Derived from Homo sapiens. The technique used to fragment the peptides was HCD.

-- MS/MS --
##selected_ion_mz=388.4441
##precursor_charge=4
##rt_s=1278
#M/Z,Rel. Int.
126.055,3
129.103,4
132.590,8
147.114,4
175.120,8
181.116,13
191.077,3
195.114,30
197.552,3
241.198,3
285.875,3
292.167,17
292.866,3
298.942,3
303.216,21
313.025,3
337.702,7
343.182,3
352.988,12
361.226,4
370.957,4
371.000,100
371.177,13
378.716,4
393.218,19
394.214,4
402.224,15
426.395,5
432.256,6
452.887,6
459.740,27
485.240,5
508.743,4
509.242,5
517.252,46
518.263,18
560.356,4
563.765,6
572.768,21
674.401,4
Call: PPPPEDDENKEKR [0.99]
Modified residues: none
Formula: C65H103N19O25
Theoretical neutral mass: 1549.7372 Da
Explained intensity: 56%
Source protein: S-phase kinase-associated protein 1 (SKP1, P63208)
Position in protein: 69-81
Species: Homo sapiens
Measured neutral mass: 1549.747 Da
Residues the ladder does not order: P4-E5
Peak labels: 175.120 (y1+ +R); 303.216 (y2+ +K); 432.256 (y3+ +E); 560.356 (y4+ +K); 674.401 (y5+ +N); 337.702 (y5++); 402.224 (y6++ +E); 459.740 (y7++ +D); 517.252 (y8++ +D); 452.887 (y11+++ +PPE); 485.240 (y12+++ +P); 195.114 (b2+ +PP); 292.167 (b3+ +P); 518.263 (b5+ +PE); 393.218 (y6-H2O++); 508.743 (y8-NH3++); 572.768 (y9-H2O++); 509.242 (y8-NH3++ isotope)